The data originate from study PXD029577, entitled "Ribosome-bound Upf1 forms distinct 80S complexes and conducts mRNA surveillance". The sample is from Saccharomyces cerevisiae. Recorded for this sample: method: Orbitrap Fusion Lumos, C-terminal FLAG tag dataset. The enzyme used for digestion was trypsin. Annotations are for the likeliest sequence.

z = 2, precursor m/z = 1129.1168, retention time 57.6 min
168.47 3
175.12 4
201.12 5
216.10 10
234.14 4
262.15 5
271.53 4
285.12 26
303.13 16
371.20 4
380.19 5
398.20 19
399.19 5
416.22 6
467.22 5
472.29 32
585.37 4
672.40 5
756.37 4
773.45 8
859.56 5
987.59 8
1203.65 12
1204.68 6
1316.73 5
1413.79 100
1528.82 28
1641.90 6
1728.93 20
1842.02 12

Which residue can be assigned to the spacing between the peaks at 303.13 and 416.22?
The two peaks differ by 113.09; this matches leucine or isoleucine (L/I), residue mass 113.08.

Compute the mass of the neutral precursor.
2256.219 Da, where the mass equals 2 times (m/z − 1.00728).

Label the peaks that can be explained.
y1 (175.12), SI internal (201.12), b2 (216.10), y2 (262.15), b3-H2O (285.12), b3 (303.13), b4-H2O (398.20), b4-NH3 (399.19), b4 (416.22), y4 (472.29), y5 (585.37), y6 (672.40), y7 (773.45), y9 (987.59), y11 (1203.65), y12 (1316.73), y13 (1413.79), y14 (1528.82), y15 (1641.90), y16 (1728.93), y17 (1842.02)

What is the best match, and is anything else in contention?
TNSIISLDPLSETLTSIPISR (0.99)

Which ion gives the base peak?
Ion: y13. m/z: 1413.79. Corresponds to the last 13 residues (PLSETLTSIPISR), charge 1+.

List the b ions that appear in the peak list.
b2, b3 and b4.